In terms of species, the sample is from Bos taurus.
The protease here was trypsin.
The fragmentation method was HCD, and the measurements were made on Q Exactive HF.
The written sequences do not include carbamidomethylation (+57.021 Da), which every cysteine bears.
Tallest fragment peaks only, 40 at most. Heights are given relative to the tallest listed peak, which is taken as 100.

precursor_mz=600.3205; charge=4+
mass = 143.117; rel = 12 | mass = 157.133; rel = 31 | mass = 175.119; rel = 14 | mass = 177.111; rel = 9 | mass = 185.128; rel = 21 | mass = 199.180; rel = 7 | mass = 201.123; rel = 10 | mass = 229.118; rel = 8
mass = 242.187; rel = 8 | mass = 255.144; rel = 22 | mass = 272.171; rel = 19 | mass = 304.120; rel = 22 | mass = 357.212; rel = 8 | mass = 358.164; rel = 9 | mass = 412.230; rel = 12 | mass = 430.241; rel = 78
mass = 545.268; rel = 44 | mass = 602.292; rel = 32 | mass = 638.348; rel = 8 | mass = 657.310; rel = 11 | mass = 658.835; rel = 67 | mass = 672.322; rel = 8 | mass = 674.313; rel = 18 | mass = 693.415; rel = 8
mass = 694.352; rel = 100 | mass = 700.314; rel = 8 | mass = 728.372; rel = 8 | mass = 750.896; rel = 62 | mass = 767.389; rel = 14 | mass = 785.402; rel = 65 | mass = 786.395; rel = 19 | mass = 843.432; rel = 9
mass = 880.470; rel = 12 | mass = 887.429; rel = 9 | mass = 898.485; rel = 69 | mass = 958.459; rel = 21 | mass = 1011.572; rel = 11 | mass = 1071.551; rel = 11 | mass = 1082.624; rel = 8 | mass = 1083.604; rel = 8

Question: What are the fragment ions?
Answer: 175.119 is y1 +R; 272.171 is y2 +P; 430.241 is y4 +GT; 545.268 is y5 +D; 674.313 is y6 +E; 602.292 is y10++; 658.835 is y11++ +L; 694.352 is y12++ +A; 750.896 is y13++ +L; 242.187 is b2 +LK; 357.212 is b3 +D; 785.402 is b7; 898.485 is b8 +I; 1011.572 is b9 +L; 255.144 is y2-NH3; 412.230 is y4-H2O; 767.389 is b7-H2O; 880.470 is b8-H2O; 157.133 is internal LA-CO; 185.128 is internal LA; 201.123 is internal DL-CO; 229.118 is internal DL

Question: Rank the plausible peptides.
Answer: LKDLEEGILALMRELEDGTPR 0.99

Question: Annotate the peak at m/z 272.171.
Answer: For m/z 272.171, the assignment is y2: the last 2 residues (PR), charge 1+.